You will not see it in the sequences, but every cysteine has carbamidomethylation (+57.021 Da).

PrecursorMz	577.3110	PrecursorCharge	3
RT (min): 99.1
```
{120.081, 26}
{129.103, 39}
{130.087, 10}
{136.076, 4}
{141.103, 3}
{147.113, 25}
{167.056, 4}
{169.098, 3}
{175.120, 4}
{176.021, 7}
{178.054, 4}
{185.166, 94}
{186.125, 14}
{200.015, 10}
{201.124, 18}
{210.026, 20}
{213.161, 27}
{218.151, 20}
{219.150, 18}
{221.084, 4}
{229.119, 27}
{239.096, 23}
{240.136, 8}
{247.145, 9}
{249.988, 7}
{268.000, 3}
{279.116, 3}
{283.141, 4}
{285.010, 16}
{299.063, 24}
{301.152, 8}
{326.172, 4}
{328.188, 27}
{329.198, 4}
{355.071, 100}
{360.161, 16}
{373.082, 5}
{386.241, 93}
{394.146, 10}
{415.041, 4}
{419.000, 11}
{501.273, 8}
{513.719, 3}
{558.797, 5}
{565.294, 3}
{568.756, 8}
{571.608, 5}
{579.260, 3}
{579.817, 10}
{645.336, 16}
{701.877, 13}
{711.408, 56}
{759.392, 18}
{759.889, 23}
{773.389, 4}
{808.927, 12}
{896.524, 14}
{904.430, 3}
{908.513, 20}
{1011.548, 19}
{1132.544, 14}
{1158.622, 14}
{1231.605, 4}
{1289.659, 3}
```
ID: IVDLMFDGKPIDPAAK [0.99]
Modified residues: none
Calculated monoisotopic mass: 1728.9120 Da
Precursor mass error: -0.5 ppm
Bond coverage: 13 of 15
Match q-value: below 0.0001
Precursor neutral mass: 1728.911 Da
Fragment assignments:
```
{120.081, 26} <immonium F>
{129.103, 39} <y1-18>
{130.087, 10} <y1-17>
{136.076, 4} <?>
{141.103, 3} <PA-28 internal>
{147.113, 25} <y1>
{167.056, 4} <?>
{169.098, 3} <PA internal>
{175.120, 4} <?>
{176.021, 7} <?>
{178.054, 4} <?>
{185.166, 94} <a2>
{186.125, 14} <GK internal>
{200.015, 10} <?>
{201.124, 18} <y2-17>
{210.026, 20} <?>
{213.161, 27} <b2>
{218.151, 20} <y2>
{219.150, 18} <?>
{221.084, 4} <?>
{229.119, 27} <DL internal>
{239.096, 23} <?>
{240.136, 8} <PAA internal>
{247.145, 9} <?>
{249.988, 7} <?>
{268.000, 3} <?>
{279.116, 3} <MF internal>
{283.141, 4} <?>
{285.010, 16} <?>
{299.063, 24} <?>
{301.152, 8} <DGK internal>
{326.172, 4} <PID internal>
{328.188, 27} <b3>
{329.198, 4} <?>
{355.071, 100} <?>
{360.161, 16} <DLM internal>
{373.082, 5} <?>
{386.241, 93} <y4>
{394.146, 10} <MFD internal>
{415.041, 4} <?>
{419.000, 11} <?>
{501.273, 8} <y5>
{513.719, 3} <?>
{558.797, 5} <b10^2>
{565.294, 3} <?>
{568.756, 8} <?>
{571.608, 5} <?>
{579.260, 3} <?>
{579.817, 10} <y11^2>
{645.336, 16} <y12^2>
{701.877, 13} <y13^2>
{711.408, 56} <y7>
{759.392, 18} <y14^2>
{759.889, 23} <y14^2 M+1>
{773.389, 4} <?>
{808.927, 12} <y15^2>
{896.524, 14} <y9>
{904.430, 3} <?>
{908.513, 20} <?>
{1011.548, 19} <y10>
{1132.544, 14} <?>
{1158.622, 14} <y11>
{1231.605, 4} <?>
{1289.659, 3} <y12>
```

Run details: The proteins underwent trypsin digestion. Analysis was carried out on Q Exactive.